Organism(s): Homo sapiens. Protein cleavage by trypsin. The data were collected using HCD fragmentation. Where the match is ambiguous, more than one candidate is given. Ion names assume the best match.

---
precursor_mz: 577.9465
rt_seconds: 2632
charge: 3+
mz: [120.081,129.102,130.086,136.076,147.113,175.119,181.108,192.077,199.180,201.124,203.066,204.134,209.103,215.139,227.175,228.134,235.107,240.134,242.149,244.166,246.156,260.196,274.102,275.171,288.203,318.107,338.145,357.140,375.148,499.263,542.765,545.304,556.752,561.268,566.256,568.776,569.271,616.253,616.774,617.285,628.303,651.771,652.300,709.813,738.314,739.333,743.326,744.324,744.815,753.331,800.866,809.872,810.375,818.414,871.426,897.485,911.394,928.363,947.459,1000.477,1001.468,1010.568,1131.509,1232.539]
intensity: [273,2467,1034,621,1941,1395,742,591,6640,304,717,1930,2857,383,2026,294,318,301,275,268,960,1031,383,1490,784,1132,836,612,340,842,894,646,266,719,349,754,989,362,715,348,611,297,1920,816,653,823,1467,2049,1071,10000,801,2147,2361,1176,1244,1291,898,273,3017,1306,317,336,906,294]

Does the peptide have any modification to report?
No reportable modification.

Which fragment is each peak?
* 129.102 = y1-H2O
* 130.086 = y1-NH3
* 147.113 = y1
* 181.108 = int HA-CO
* 199.180 = a2
* 201.124 = int LS
* 203.066 = int SD
* 204.134 = y2
* 209.103 = int HA
* 227.175 = b2
* 274.102 = int SDA
* 275.171 = y3
* 375.148 = int SDAT
* 499.263 = y5
* 566.256 = y10(2+)
* 617.285 = b11(2+)
* 628.303 = y6
* 652.300 = y12(2+)
* 709.813 = y13(2+)
* 743.326 = y7
* 744.324 = y14-H2O(2+)
* 744.815 = y14-NH3(2+)
* 753.331 = y14(2+)
* 800.866 = y15-H2O(2+)
* 809.872 = y15(2+)
* 810.375 = y15(2+) M+1
* 871.426 = y8
* 1000.477 = y9
* 1131.509 = y10

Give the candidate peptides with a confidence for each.
LLSDATMEKDESHAGK - 0.99

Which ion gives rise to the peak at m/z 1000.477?
The peak at m/z 1000.477 is assigned to y9, which represents the last 9 residues (EKDESHAGK), charge 1+.

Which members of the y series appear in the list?
y1, y2, y3, y5, y6, y7, y8, y9, y10, y12, y13, y14 and y15.

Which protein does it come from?
Protein FAM50B (FAM50B, Q9Y247), residues 276 to 291.

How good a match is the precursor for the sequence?
The mass error is +1.8 ppm, as the calculated m/z is 577.9454.